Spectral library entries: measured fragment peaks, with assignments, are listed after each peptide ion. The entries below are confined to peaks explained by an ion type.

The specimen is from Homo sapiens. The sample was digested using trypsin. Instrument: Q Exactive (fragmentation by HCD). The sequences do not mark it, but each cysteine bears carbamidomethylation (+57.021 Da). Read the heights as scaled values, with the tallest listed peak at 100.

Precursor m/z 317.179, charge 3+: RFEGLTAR
    (74.061, 12) "imm T"
    (84.045, 11) "imm E-18"
    (86.097, 100) "imm L/I"
    (102.055, 13) "imm E"
    (112.087, 5) "imm R-17"
    (120.081, 14) "imm F"
    (174.106, 4) "y3^2"
    (175.119, 23) "y1"
    (246.156, 27) "y2"
    (250.154, 4) "y5-18^2"
    (304.177, 16) "b2"
    (311.176, 4) "precursor-18^3"
    (347.203, 51) "y3"
    (433.219, 14) "b3"
    (462.245, 6) "a4"
    (472.232, 6) "b4-18"
    (490.241, 50) "b4"
    (499.298, 6) "y5-18"
    (517.310, 4) "y5"
    (575.328, 6) "a5"
    (603.327, 5) "b5"
Estimated probability: 99%

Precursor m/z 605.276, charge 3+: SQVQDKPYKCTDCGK
    (129.102, 17) "y1-18"
    (130.086, 3) "y1-17"
    (199.072, 4) "b2-17"
    (204.136, 4) "y2"
    (216.098, 80) "b2"
    (228.135, 5) "internal QV"
    (315.166, 11) "b3"
    (343.163, 4) "internal VQD"
    (364.164, 18) "y3"
    (370.634, 3) "y6^2"
    (434.685, 4) "y7^2"
    (564.742, 12) "y9^2"
    (580.241, 4) "y5"
    (599.604, 13) "precursor-17^3"
    (628.792, 33) "y10^2"
    (686.302, 22) "y11^2"
    (725.838, 4) "b12^2"
    (740.268, 13) "y6"
    (741.318, 5) "y12-18^2"
    (741.823, 26) "y12-17^2"
    (750.328, 39) "y12^2"
    (799.866, 100) "y13^2"
    (1128.483, 19) "y9"
Estimated probability: 99%